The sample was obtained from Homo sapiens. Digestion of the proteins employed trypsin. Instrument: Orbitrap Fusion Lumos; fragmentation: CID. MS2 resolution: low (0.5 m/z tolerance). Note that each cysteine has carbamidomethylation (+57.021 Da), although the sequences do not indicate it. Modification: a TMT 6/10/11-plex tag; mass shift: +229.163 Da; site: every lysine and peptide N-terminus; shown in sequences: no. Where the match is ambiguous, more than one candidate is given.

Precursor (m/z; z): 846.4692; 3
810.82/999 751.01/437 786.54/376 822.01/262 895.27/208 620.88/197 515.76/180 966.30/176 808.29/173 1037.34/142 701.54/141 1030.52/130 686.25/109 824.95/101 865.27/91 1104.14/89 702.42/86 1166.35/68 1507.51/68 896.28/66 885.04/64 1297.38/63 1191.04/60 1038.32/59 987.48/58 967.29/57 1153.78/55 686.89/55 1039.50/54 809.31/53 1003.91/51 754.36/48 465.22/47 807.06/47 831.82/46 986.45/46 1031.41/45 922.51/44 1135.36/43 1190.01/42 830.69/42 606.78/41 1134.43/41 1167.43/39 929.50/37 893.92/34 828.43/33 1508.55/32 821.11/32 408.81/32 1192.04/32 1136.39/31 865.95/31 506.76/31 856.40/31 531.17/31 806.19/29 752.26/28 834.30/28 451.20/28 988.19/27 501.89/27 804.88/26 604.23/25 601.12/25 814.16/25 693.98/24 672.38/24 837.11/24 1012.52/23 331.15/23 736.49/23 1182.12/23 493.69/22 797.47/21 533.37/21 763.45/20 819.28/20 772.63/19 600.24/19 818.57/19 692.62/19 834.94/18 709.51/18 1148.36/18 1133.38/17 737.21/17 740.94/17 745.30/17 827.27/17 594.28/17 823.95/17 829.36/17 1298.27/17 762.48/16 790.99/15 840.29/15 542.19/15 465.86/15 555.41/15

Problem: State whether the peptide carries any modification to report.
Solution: No.

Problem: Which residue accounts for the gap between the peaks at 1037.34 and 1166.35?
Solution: Subtraction gives 129.01, which matches the residue mass of glutamate (E) (129.04).

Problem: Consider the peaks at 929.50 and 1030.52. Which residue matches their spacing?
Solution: The separation is 101.02, consistent with threonine (T) at residue mass 101.05.

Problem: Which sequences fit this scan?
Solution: AKTGLTPLMEAASGGYAEVGR [99%]

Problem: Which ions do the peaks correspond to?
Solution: 331.15: y3; 515.76: b6^2; 531.17: y5; 620.88: b8^2; 686.25: b9^2; 751.01: b10^2; 754.36: y15^2; 786.54: b11^2; 804.88: y16^2; 808.29: y8; 809.31: y8 M+1; 822.01: b12^2; 865.27: b13^2; 893.92: b14^2; 895.27: y9; 896.28: y9 M+1; 922.51: b15^2; 929.50: b5; 966.30: y10; 967.29: y10 M+1; 1003.91: b16^2; 1012.52: b6-18; 1030.52: b6; 1031.41: b6 M+1; 1037.34: y11; 1038.32: y11 M+1; 1104.14: b18^2; 1166.35: y12; 1167.43: y12 M+1; 1182.12: b20^2; 1297.38: y13; 1298.27: y13 M+1; 1507.51: y15; 1508.55: y15 M+1

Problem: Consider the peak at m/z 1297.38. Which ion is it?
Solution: m/z 1297.38, ion y13, the last 13 residues (MEAASGGYAEVGR), charge 1+.

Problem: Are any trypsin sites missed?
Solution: Count: 1. Location: after K2.

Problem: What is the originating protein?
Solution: Ankyrin repeat and KH domain-containing protein 1 (ANKHD1, Q8IWZ3), residues 1254 to 1274; number of other genes with the same peptide: 1.